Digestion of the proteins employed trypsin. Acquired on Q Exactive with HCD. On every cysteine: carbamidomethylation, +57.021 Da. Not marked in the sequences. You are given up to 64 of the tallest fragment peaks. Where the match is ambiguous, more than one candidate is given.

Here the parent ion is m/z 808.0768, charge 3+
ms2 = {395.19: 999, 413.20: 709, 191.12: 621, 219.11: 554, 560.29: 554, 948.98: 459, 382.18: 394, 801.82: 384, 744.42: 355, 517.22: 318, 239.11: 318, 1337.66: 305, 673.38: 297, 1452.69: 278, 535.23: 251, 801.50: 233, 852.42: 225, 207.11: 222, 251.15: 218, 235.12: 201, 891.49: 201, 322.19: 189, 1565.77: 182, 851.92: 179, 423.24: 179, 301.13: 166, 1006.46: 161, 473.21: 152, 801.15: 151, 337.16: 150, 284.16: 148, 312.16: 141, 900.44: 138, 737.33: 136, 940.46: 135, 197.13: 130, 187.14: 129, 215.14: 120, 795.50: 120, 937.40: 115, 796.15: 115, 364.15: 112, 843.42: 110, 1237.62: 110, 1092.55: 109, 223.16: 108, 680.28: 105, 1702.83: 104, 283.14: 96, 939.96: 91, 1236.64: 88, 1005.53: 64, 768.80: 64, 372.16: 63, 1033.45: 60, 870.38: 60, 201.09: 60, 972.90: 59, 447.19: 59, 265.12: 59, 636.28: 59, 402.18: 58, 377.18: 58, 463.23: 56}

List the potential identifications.
[-17.0265]-QSITLPPHLDTGSSNFALHTFR
Estimated probability: 0.99
Competing matches: n/a

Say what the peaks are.
395.19	b4-H2O
413.20	b4
191.12	FA-CO internal
219.11	FA internal
560.29	y4
948.98	y17++
744.42	y6
239.11	HT internal
1337.66	y12
673.38	y5
1452.69	y13
852.42	y15++ isotope
251.15	HL internal
235.12	PH internal
891.49	y7
322.19	y2
1565.77	y14
851.92	y15++
423.24	y3
284.16	a3
312.16	b3
900.44	y16++
940.46	y17-NH3++
197.13	IT-H2O internal
187.14	IT-CO internal
215.14	IT internal
223.16	HL-CO internal
1702.83	y15
939.96	y17-H2O++
1005.53	y8
463.23	PHLD internal

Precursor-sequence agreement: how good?
+0.4 ppm, based on a calculated m/z of 808.0765.

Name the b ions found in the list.
b3 and b4.

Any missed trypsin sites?
None were missed.